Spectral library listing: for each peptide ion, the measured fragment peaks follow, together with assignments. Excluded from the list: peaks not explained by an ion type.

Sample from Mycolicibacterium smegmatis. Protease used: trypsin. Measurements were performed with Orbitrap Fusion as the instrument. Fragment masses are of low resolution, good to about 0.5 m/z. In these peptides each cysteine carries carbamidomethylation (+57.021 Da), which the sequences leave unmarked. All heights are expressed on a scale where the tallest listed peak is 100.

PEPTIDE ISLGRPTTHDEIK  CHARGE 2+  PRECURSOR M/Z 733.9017
    604.47 <100> b11 2+
    539.97 <46> b10 2+ or y9-H2O 2+
    661.05 <20> b12 2+
    260.20 <19> y2
    147.12 <17> y1
    1207.67 <17> b11
    504.21 <16> y4
    1078.63 <15> b10
    129.11 <13> y1-H2O
    389.33 <11> y3
    595.44 <11> b11-H2O 2+
    201.16 <11> b2
    527.36 <10> b5
    371.24 <10> b4
    173.11 <9> a2
    677.60 <9> y12 2+
    963.63 <8> b9
    826.57 <7> b8
    940.53 <7> y8
    1208.70 <5> b11 13C
    935.63 <3> a9
    242.26 <3> y2-H2O
    1320.78 <3> b12
    1179.71 <3> a11
    742.45 <3> y6
    798.57 <3> a8
    1153.56 <3> y10
    809.58 <3> b8-NH3
    296.22 <2> b3-H2O
Posterior probability: 99%

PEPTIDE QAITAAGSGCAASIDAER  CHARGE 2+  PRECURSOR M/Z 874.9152
    1193.55 <100> y12
    375.27 <62> y3
    1264.64 <60> y13
    1136.55 <53> y11
    313.11 <52> b3
    866.11 <42> p-H2O 2+
    175.15 <42> y1
    200.13 <41> b2
    1335.60 <40> y14
    761.41 <40> y7
    1194.50 <39> y12 13C
    1436.68 <30> y15
    1049.44 <29> y10
    172.20 <27> a2
    690.33 <24> y6
    182.12 <23> b2-H2O
    1265.52 <23> y13 13C
    295.20 <19> b3-H2O
    1336.62 <18> y14 13C
    992.46 <17> y9
    832.45 <17> y8
    468.22 <16> b5-NH3
    286.27 <15> y2-H2O
    490.30 <14> y4
Posterior probability: 99%